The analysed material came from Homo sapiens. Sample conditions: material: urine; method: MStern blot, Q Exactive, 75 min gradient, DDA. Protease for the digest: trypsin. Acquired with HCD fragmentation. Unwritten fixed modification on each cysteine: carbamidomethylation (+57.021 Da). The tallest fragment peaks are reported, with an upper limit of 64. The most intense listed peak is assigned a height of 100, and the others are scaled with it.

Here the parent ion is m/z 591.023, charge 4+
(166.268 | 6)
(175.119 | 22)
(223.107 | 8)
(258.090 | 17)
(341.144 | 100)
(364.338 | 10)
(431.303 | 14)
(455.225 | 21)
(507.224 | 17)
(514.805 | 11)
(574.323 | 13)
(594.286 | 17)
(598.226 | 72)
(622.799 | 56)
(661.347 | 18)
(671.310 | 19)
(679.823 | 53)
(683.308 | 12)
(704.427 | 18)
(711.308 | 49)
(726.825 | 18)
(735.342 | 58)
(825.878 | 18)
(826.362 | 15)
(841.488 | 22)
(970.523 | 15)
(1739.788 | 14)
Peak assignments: 175.119 -> y1 | 431.303 -> y3 | 704.427 -> y5 | 841.488 -> y6 | 970.523 -> y7 | 594.286 -> y9^2 | 622.799 -> y10^2 | 679.823 -> y11^2 | 341.144 -> b4 | 598.226 -> b6 | 711.308 -> b7 | 574.323 -> y4-NH3 | 671.310 -> y11-NH3^2 | 735.342 -> y12-NH3^2 | 258.090 -> internal-PC
Rank 1: PGADPCLYQNGGCEHICKKR via the M+1 peak - 0.85; or anything else - 0.15
Modifications: only the fixed ones; Formula: C97H154N32O31S3; Protein match: Pro-epidermal growth factor (EGF, P01133); Location: 740-759; Species: Homo sapiens; Order not fixed by the main ion series: P1-D4, P5-C6, Y8-Q9, G12-C13, I16-C17